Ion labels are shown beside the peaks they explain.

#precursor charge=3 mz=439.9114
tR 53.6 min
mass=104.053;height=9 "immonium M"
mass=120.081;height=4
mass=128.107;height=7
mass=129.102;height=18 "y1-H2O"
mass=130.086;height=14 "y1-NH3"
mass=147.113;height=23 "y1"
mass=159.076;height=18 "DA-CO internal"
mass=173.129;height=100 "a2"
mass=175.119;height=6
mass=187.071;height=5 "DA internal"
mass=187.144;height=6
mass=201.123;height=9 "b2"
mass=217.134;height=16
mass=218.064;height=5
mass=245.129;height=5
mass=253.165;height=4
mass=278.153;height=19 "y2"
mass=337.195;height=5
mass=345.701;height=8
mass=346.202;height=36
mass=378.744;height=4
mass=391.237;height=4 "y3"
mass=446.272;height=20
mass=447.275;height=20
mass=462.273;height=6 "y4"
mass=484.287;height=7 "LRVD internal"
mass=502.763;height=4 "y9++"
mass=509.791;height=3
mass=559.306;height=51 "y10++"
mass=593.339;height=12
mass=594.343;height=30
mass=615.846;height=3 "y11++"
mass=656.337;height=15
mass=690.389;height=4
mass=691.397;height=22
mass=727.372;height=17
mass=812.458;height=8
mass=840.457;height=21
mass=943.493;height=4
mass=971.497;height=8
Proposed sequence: SILRVDGDALMK
Certainty: almost certain
PTMs: none
Molecular formula: C56H100N16O18S
Precursor error: +0.1 ppm
Matched intensity: 50%
Cleavages seen: 7 of 11
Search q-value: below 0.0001
Protein match: Protein LLP homolog (Llph, Q9D945)
Residues: 31-42
Precursor neutral mass: 1316.712 Da
Order not shown by the fragments: R4-D8

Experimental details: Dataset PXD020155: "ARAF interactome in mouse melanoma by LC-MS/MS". Origin (species): Mus musculus. Conditions of this sample: strain: NRAS-mutated mouse melanoma cells; material: cultured melanoma cells; medium: HAM F-12 with 10% fetal bovine serum; extract: anti-ARAF immunoprecipitation, on-bead tryptic digest. The proteins had been digested by trypsin. Data were collected with HCD fragmentation on Q Exactive HF-X.